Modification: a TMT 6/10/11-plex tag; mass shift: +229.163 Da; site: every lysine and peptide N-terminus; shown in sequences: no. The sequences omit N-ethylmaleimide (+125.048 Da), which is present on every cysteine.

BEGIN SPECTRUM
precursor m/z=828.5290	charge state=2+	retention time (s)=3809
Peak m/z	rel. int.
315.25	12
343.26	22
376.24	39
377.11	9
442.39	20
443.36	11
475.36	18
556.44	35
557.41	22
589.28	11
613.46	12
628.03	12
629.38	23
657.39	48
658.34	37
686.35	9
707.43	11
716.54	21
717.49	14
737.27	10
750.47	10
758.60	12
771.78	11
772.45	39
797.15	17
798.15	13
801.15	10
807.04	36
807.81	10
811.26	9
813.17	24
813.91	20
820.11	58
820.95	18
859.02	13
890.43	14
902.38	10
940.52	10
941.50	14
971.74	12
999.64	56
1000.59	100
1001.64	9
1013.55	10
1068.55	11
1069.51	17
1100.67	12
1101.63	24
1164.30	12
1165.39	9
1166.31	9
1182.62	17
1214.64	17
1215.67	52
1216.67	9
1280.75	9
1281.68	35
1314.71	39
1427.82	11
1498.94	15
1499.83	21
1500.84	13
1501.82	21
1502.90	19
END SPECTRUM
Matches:
1. LVNTPSVQLVK (very strong)
Backbone bonds with an ion: 8 of 10 | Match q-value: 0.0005 | Protein: [Pyruvate dehydrogenase (acetyl-transferring)] kinase isozyme 4, mitochondrial (Pdk4, O70571) | Protein positions: 79-89 | Organism: Mus musculus
Peak labels: y1 (376.24) | y2 (475.36) | y4 (716.54) | y7 (999.64) | y8 (1100.67) | y9 (1214.64) | b1 (343.26) | b2 (442.39) | b3 (556.44) | b4 (657.39) | b7 (940.52) | b8 (1068.55) | b10 (1280.75) | a1 (315.25) | a4 (629.38) | y1 13C (377.11)

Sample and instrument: The origin of the sample is Mus musculus. The peptides come from proteins digested with trypsin. Instrument: LTQ Orbitrap Velos (fragmentation by CID). Expect fragment mass errors of up to 0.5 m/z.